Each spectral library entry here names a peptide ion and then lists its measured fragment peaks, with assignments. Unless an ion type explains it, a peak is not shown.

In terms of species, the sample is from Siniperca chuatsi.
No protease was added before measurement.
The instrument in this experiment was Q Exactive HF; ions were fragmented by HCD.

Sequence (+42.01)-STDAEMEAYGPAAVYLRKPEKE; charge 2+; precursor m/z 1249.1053
199.108   51 [internal PE-CO]; 201.087   118 [internal AE]; 213.088   45 [b2-H2O]; 217.082   42 [internal TD]; 227.102   137 [internal PE]; 261.090   58 [internal EM]
276.156   117 [y2]; 288.118   47 [internal TDA]; 316.114   76 [internal DAE]; 328.114   129 [b3-H2O]; 332.127   89 [internal AEM]; 346.125   329 [b3]
355.199   59 [internal KPE]; 390.131   58 [internal EME]; 399.151   76 [b4-H2O]; 417.162   708 [b4]; 461.170   54 [internal AEME]; 502.251   301 [y4]
528.194   98 [b5-H2O]; 546.204   999 [b5]; 630.343   77 [y5]; 659.234   59 [b6-H2O]; 677.245   360 [b6]; 700.899   61 [y12++]
729.412   124 [y13++]; 786.448   148 [y6]; 788.276   51 [b7-H2O]; 806.287   366 [b7]; 810.942   105 [y14++]; 846.460   153 [y15++]
859.317   42 [b8-H2O]; 877.324   250 [b8]; 899.536   125 [y7]; 910.981   82 [y16++]; 976.506   124 [y17++]; 1040.388   44 [b9]
1062.593   241 [y8]; 1076.542   182 [y19++]; 1161.664   132 [y9]; 1175.581   140 [b21++]; 1184.584   69 [y21++]; 1232.707   75 [y10]
1240.102   124 [p-H2O++]; 1400.789   319 [y12]; 1457.813   522 [y13]; 1620.876   229 [y14]; 1691.916   164 [y15]; 1820.957   76 [y16]
1951.998   42 [y17]; 1995.966   73 [b18]
Probability correct: 99%

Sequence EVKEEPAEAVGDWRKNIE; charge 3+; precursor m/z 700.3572
102.055   352 [a1]; 130.050   999 [y1-H2O]; 148.060   140 [y1]; 169.097   116 [internal PA]; 201.089   145 [internal AE]; 201.123   679 [a2]
228.171   110 [internal VK]; 229.119   123 [b2]; 298.140   209 [internal EPA]; 347.675   106 [b6-H2O++]; 369.177   215 [internal PAEA]; 423.234   259 [y6++]
468.243   237 [b4-H2O]; 486.256   107 [b4]; 509.260   146 [y8++]; 558.793   124 [y9++]; 597.287   263 [b5-H2O]; 615.298   99 [b5]
624.314   302 [y16+++]; 694.348   664 [y12++]; 742.878   606 [y13++]; 765.377   137 [b7-H2O]; 798.392   137 [y14-H2O++]; 798.891   166 [b14++]
807.399   168 [y14++]; 845.464   359 [y6]; 862.936   196 [b15++]; 871.923   269 [y15++]; 894.420   127 [b8-H2O]; 935.970   220 [y16++]
965.453   139 [b9-H2O]; 983.472   117 [b9]; 1017.511   595 [y8]; 1116.576   152 [y9]; 1187.613   116 [y10]
Probability correct: 90%

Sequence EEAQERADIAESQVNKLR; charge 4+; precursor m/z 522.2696
101.072   287 [imm. Q]; 102.055   648 [a1]; 173.092   222 [internal EA-CO]; 175.119   422 [y1]; 200.103   364 [internal AQ]; 201.087   345 [internal EA]
201.123   220 [internal DI-CO]; 216.096   377 [internal SQ]; 229.119   139 [internal DI]; 231.097   441 [a2]; 241.082   856 [b2-H2O]; 259.091   182 [b2]
288.203   289 [y2]; 312.118   410 [b3-H2O]; 315.207   161 [y5++]; 329.145   258 [internal EAQ]; 343.170   154 [internal RAD]; 370.726   215 [y6-NH3++]
416.298   221 [y3]; 422.754   955 [y7++]; 472.215   250 [internal ERAD]; 478.271   296 [y8-H2O++]; 487.276   473 [y8++]; 500.613   349 [y13+++]
530.341   999 [y4]; 543.628   930 [y14+++]; 579.337   208 [y10++]; 586.313   456 [y15+++]; 609.994   906 [y16+++]; 629.410   914 [y5]
740.438   135 [y6-NH3]; 757.472   309 [y6]; 827.475   154 [y7-NH3]; 844.501   575 [y7]; 911.383   428 [b8-H2O]; 973.542   258 [y8]
Probability correct: 99%

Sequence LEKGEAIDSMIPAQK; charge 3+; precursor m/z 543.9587
101.071   73 [imm. Q]; 102.055   156 [imm. E]; 104.053   224 [imm. M]; 129.102   999 [y1-H2O]; 130.087   50 [y1-NH3]; 147.113   97 [y1]
215.139   105 [a2]; 222.135   61 [y4++]; 243.133   53 [b2]; 257.161   66 [y2-H2O]; 258.145   113 [y2-NH3]; 275.172   75 [y2]
297.156   153 [internal PAQ]; 346.208   58 [y3]; 386.202   68 [internal KGEA]; 443.261   744 [y4]; 556.349   151 [y5]; 628.330   162 [b6]
687.389   50 [y6]; 774.416   61 [y7]; 889.440   63 [y8]; 943.467   55 [b9]
Probability correct: 99%